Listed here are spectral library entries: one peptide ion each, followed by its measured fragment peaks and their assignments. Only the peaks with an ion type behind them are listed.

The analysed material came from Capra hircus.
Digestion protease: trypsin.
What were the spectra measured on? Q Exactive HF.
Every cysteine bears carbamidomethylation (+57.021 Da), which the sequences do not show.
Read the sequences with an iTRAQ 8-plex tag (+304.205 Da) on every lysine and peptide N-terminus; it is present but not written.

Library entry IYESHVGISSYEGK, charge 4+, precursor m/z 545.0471
102.05, 34 <Imm-E>; 110.07, 77 <Imm-H>; 129.10, 5 <int VG-CO>; 136.08, 100 <Imm-Y>; 157.10, 6 <int VG>; 187.07, 2 <int EG>;
226.16, 6 <y1++>; 254.67, 4 <y2++>; 305.21, 15 <tag ion>; 390.30, 3 <a1+>; 418.29, 17 <b1+>; 451.31, 34 <y1+>;
458.74, 14 <b5-H2O++>; 467.75, 35 <b5++>; 508.34, 45 <y2+>; 517.28, 10 <b6++>; 581.35, 5 <b2+>; 602.33, 4 <b8++>;
619.37, 5 <y3-H2O+>; 636.84, 9 <b9-H2O++>; 637.37, 9 <y3+>; 680.36, 2 <b10-H2O++>; 710.40, 10 <b3+>; 779.42, 10 <b4-H2O+>;
797.43, 25 <b4+>; 934.49, 7 <b5+>
ID confidence: 99%

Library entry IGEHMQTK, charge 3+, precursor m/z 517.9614
101.07, 24 <Imm-Q>; 102.05, 9 <Imm-E>; 104.05, 5 <Imm-M>; 110.07, 100 <Imm-H>; 305.21, 14 <tag ion>; 371.21, 8 <b4++>;
418.29, 6 <b1+>; 451.32, 13 <y1+>; 475.31, 4 <b2+>; 552.36, 6 <y2+>; 576.36, 5 <a3+>; 604.36, 18 <b3+>;
663.40, 3 <y3-NH3+>; 741.41, 3 <b4+>; 811.46, 2 <y4+>
ID confidence: 95%